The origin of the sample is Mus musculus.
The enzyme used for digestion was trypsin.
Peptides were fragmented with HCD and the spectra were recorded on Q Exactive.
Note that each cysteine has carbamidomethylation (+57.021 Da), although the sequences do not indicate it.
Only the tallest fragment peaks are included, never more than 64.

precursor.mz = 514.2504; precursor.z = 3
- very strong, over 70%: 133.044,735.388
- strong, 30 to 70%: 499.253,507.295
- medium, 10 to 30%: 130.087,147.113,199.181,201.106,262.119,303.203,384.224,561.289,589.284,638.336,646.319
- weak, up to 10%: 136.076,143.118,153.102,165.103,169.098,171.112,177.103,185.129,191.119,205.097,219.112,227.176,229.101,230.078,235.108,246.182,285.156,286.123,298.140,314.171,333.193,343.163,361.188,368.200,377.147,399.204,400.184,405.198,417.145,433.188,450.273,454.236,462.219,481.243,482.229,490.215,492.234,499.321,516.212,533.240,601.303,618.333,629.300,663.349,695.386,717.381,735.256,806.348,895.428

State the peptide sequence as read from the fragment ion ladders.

The neutral mass is 1539.729 Da for the 3+ precursor at m/z 514.2504.

y series read C-terminus first; origin at water plus a proton (19.018):
y1 147.113: +128.095 = K
y2 246.182: +99.069 = V
y3 303.203: +57.021 = G
y4 450.273: +147.070 = F
y5 507.295: +57.022 = G
y6 638.336: +131.041 = M
y7 735.388: +97.052 = P
y8 895.428: +160.040 = C(+57.02)
Subtracting the last y ion from MH+: 645.31 = a gap, not read here

b ions, from the N-terminus, starting at a proton (1.007):
b ion 384.224: +383.217 = a gap, not read here
b ion 499.253: +115.029 = D
b ion 646.319: +147.066 = F
b ion 806.348: +160.029 = C(+57.02)

That gives <383.217>DFCPMGFGVK; these steps do not settle the rest.

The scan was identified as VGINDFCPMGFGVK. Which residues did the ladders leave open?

383.217 = VGIN (calculated 383.217)
Total: 1539.721 Da calculated, 1539.729 Da from the precursor.

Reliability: 99%
Annotation:
mz,ion
130.087,y1-NH3
133.044,immonium C(cam)
143.118,internal GI-CO
147.113,y1
171.112,internal GI
177.103,internal GF-CO
201.106,internal PM-CO
205.097,internal GF
229.101,internal PM
230.078,internal ND
246.182,y2
262.119,internal GFG
285.156,internal GIN
286.123,internal PMG
303.203,y3
343.163,internal IND
361.188,internal GFGV
368.200,y7(2+)
377.147,internal NDF
384.224,b4
400.184,internal GIND
450.273,y4
462.219,y12(3+)
481.243,b5-H2O
482.229,b5-NH3
490.215,internal PMGFG
499.253,b5
507.295,y5
589.284,internal PMGFGV
629.300,b6-NH3
638.336,y6
646.319,b6
735.388,y7
806.348,b7
895.428,y8